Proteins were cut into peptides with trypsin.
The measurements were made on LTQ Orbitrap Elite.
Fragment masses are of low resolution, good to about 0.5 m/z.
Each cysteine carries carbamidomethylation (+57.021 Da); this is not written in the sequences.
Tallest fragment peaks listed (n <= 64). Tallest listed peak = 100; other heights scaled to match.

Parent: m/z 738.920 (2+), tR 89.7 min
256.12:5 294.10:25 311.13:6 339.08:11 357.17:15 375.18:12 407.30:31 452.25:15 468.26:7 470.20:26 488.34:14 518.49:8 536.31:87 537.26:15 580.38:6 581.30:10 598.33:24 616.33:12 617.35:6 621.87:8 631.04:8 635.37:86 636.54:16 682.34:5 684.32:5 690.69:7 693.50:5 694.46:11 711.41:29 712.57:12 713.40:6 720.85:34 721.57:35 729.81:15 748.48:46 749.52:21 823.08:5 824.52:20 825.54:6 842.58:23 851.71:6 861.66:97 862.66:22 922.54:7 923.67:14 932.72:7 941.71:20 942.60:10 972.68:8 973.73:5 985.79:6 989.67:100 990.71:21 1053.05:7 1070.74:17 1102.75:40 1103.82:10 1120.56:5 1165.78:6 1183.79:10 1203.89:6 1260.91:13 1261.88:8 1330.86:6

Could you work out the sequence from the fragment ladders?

The precursor m/z of 738.920 at charge 2+ translates to a neutral mass of 1475.825 Da.

With water plus a proton (19.018) as the starting point, the y ladder from the C-terminus reads:
y2 294.10: +275.08 = possibly C(+57.02) + D, or F + K/Q, or K/Q + M(+15.99) (order not shown)
y3 407.30: +113.20 = L/I
y4 536.31: +129.01 = E
y5 635.37: +99.06 = V
y6 748.48: +113.11 = L/I
y7 861.66: +113.18 = L/I
y8 989.67: +128.01 = K/Q
y9 1102.75: +113.08 = L/I
y10 1203.89: +101.14 = T
y11 1260.91: +57.02 = G
Going from the last y ion to the whole peptide (MH+): 215.92 = possibly D + T, or E + S (order not shown)

Start at 1.007 (a proton) and follow the b series from the N-terminus:
b(n) 375.18: +374.17 = a stretch that the mass alone does not identify
b(n) 488.34: +113.16 = L/I
b(n) 616.33: +127.99 = K/Q
b(n) 842.58: +226.25 = possibly E + P, or L/I + L/I (order not shown)
b(n) 941.71: +99.13 = V
b(n) 1070.74: +129.03 = E
b(n) 1183.79: +113.05 = L/I
b(n) 1330.86: +147.07 = F
Step from the final b ion to the whole peptide (MH+ - H2O): 127.96 = K/Q

The steps fix (215.92 Da)GTL(K/Q)LLVELF(K/Q), where a mass stands for residues that they leave open. Read L as L or I.

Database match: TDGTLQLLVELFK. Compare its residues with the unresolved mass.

Gap 215.92 -> TD (216.075)
Whole peptide: calculated 1475.824 Da, measured 1475.825.

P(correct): 99%
Annotated peaks:
294.10  y2
407.30  y3
536.31  y4
635.37  y5
748.48  y6
861.66  y7
989.67  y8
1102.75  y9
1203.89  y10
1260.91  y11
631.04  y11²⁺
375.18  b4
488.34  b5
616.33  b6
842.58  b8
941.71  b9
1070.74  b10
1183.79  b11
1330.86  b12
518.49  y4-H2O
972.68  y8-NH3
256.12  b3-H2O
357.17  b4-H2O
470.20  b5-H2O
598.33  b6-H2O
711.41  b7-H2O
824.52  b8-H2O
923.67  b9-H2O
1165.78  b11-H2O
729.81  p-H2O²⁺
537.26  y4+i
636.54  y5+i
712.57  b7-H2O+i
749.52  y6+i
862.66  y7+i
942.60  b9+i
973.73  y8-NH3+i
990.71  y8+i
1103.82  y9+i
1261.88  y11+i